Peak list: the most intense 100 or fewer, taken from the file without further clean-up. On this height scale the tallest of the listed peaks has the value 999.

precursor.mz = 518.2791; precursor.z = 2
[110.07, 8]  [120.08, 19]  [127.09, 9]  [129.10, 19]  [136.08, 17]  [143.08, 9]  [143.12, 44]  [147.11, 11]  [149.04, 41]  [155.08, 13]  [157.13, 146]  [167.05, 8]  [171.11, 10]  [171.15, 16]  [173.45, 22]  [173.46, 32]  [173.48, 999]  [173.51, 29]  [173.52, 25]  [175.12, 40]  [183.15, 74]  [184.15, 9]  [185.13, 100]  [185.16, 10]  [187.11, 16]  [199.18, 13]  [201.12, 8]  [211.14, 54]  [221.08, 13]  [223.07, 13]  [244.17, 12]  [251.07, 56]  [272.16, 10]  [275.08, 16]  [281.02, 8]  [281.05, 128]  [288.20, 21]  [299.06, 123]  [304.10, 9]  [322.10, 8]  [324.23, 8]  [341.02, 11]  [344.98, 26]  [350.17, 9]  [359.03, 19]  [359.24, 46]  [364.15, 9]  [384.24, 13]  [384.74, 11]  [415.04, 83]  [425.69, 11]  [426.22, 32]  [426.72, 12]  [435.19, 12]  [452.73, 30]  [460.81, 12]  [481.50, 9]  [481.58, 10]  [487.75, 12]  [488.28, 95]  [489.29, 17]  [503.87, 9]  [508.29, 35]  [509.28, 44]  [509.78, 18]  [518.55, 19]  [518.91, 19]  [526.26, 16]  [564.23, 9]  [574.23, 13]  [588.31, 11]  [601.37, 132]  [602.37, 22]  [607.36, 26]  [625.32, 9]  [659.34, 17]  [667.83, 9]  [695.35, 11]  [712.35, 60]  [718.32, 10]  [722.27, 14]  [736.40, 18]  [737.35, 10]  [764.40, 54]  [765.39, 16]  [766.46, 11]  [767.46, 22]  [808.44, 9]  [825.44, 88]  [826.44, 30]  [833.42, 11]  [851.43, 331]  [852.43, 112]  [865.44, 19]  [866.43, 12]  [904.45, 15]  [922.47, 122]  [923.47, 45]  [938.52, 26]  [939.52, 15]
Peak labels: y7 (851.43), a2 (157.13), y5 (601.37), y8 (922.47), y7+i (852.43), b2 (185.13), y4 (488.28), y6 (764.40), y3 (359.24), y8+i (923.47), prec-H2O^2 (509.28), y1 (175.12), y7^2 (426.22), y8-H2O^2 (452.73), y5+i (602.37), y2 (288.20), prec-H2O^2+i (509.78), y4+i (489.29), y8-H2O (904.45), b4 (435.19), y7^2+i (426.72), a3 (244.17), y7-H2O (833.42), b3 (272.16), int. SM[Dioxidation]L (364.15), int. ASM[Dioxidation]-H2O (304.10), int. ASM[Dioxidation] (322.10)
Putative peptide: LASM[Dioxidation]LEALR
Match confidence: 0.90
Chemical formula: C43H78N12O15S
Theoretical neutral mass: 1034.5430 Da
Intensity explained: 36%
Cleavages seen: 8 of 8
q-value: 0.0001
Precursor neutral mass: 1034.544 Da
Residues the ladder does not order: none

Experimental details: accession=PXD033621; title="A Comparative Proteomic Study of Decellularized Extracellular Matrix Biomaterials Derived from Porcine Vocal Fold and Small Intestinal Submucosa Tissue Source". Sample source (organism): Sus scrofa. Conditions of this sample: material: small intestinal submucosa; treatment: decellularized (commercial). Digestion enzyme: trypsin. The measurements were made on Orbitrap Fusion.